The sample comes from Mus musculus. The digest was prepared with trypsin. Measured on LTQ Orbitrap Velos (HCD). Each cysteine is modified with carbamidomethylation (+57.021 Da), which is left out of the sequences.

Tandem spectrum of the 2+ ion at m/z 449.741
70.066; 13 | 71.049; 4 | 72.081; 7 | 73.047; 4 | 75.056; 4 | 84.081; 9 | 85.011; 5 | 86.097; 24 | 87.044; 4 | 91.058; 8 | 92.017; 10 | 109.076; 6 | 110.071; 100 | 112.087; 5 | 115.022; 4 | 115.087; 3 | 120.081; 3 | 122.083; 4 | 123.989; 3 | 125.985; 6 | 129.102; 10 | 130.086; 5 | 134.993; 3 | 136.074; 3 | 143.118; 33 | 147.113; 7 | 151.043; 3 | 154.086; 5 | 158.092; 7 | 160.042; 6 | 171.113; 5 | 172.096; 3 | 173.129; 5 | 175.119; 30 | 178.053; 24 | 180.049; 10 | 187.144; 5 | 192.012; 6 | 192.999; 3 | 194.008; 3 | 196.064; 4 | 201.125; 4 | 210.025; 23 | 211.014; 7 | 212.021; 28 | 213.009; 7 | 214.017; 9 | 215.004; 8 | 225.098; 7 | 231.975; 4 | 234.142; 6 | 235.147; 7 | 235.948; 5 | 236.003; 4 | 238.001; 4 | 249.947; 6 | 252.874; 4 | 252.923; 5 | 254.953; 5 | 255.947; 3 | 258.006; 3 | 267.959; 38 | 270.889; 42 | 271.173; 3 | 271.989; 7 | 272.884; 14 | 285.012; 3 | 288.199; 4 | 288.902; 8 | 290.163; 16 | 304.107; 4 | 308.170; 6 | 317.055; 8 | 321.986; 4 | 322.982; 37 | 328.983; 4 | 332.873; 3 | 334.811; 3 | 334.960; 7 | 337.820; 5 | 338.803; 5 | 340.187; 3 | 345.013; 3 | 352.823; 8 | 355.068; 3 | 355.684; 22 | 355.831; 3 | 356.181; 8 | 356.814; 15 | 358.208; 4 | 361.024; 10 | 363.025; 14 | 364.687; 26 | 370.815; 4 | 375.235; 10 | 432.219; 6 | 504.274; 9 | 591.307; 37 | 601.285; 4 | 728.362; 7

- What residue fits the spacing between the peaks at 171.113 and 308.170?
  The spacing of 137.057 matches histidine (H), whose residue mass is 137.059.

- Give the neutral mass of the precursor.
  Neutral mass: 897.467 Da; formula: (m/z − 1.00728) × 2.

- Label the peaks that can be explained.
  110.071,imm(H)
591.307,y5
143.118,a2
175.119,y1
364.687,y6^2
86.097,imm(L/I)
355.684,y6-18^2
290.163,b3-18
375.235,y3
504.274,y4
356.181,y6-17^2
728.362,y6
158.092,y1-17
308.170,b3
171.113,b2
112.087,imm(R-17)
288.199,y2
358.208,y3-17
271.173,y2-17

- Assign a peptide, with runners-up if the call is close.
  GIHSESLR
Confidence: almost certain, 99%